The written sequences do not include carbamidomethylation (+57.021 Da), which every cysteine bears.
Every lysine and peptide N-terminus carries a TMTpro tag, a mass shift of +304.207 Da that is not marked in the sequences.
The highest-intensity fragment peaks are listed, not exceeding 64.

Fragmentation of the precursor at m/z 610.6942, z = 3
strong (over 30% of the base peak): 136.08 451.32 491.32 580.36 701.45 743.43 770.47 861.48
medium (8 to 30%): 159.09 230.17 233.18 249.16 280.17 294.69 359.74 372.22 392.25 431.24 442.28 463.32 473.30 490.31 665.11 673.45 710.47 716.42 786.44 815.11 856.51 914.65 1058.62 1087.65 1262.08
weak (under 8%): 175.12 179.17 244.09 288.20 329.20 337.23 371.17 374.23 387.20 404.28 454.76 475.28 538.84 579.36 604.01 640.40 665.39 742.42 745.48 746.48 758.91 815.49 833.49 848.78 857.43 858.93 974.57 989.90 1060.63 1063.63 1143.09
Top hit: SVPLCILYEK [near certain]
Mods: only the fixed ones
Theoretical neutral mass: 1829.0618 Da
Precursor mass error: -0.6 ppm
Cleavages seen: 8 of 9
From protein: Protein-glutamine gamma-glutamyltransferase 2 (TGM2, P21980)
Residues: 541-550
Protein's organism: Homo sapiens
Precursor neutral mass: 1829.061 Da
Residues the ladder does not order: P3-L4
Ion assignments:
imm Y: 136.08
int(PLC): 371.17
y3^2: 372.22
int(LCI): 387.20
b1: 392.25
y1: 451.32
a2: 463.32
b2-H2O: 473.30
b2: 491.32
y2: 580.36
a4: 673.45
b4: 701.45
y3: 743.43
a5: 833.49
y4: 856.51
b5: 861.48
b6: 974.57
b7: 1087.65

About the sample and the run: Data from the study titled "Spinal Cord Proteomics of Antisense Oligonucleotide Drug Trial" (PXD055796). The material is from Homo sapiens. Conditions of this sample: run type: fraction series; material: spinal cord tissue; extract: high-pH reversed-phase peptide fraction; fraction: 23. Cleavage enzyme: trypsin. Fragmentation: HCD; instrument: Orbitrap Astral.